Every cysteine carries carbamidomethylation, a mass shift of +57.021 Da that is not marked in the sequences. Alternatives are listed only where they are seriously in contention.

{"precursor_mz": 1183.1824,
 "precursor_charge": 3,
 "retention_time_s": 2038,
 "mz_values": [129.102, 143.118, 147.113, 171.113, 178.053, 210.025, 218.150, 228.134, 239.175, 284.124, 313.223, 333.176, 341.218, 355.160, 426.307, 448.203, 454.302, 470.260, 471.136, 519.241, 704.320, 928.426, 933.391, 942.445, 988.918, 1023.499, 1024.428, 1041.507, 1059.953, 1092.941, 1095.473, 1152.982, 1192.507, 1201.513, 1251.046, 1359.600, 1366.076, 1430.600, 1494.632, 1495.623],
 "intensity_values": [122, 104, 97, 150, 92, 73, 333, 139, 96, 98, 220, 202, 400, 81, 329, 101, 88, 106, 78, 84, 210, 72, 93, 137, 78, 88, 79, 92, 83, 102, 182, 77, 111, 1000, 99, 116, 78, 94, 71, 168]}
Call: not identified
Measured neutral mass: 3546.525 Da

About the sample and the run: The biological material was derived from Macrostomum lignano. Sample conditions: strain: DV1; material: adhesive footprints. Enzyme: trypsin. Spectra from Q Exactive, fragmentation method HCD.